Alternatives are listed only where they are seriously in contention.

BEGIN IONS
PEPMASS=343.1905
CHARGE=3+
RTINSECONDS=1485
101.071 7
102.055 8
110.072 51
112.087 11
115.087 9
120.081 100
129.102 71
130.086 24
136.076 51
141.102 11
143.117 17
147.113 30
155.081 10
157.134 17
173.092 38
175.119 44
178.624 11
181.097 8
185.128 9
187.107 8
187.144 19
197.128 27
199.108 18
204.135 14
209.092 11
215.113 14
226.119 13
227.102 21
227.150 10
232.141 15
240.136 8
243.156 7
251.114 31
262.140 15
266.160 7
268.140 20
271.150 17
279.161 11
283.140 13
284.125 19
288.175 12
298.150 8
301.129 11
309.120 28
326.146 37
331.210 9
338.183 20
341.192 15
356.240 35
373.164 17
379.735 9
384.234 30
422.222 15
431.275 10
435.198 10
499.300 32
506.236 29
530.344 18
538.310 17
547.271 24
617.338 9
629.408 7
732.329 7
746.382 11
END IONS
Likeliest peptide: GRGIPGVEDK (90%)
Mods: none
Theoretical neutral mass: 1026.5458 Da
Precursor error: +3.8 ppm
Intensity explained: 24%
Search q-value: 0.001
Protein match: Transketolase (TKT, A0A9L0SW60)
Residues: 245-254
Organism: Equus caballus
Fragment ions: 102.055 [Imm-E], 112.087 [Imm-R-NH3], 129.102 [y1-H2O+], 130.086 [y1-NH3+], 147.113 [y1+], 232.141 [b5-H2O++], 243.156 [a3+], 262.140 [y2+], 271.150 [b3+], 356.240 [a4+], 384.234 [b4+], 538.310 [b6+], 547.271 [y5+]

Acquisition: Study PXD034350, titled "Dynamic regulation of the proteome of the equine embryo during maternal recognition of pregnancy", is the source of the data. The sample was obtained from Equus caballus. The peptides result from digestion with trypsin. Acquisition: HCD on Q Exactive HF.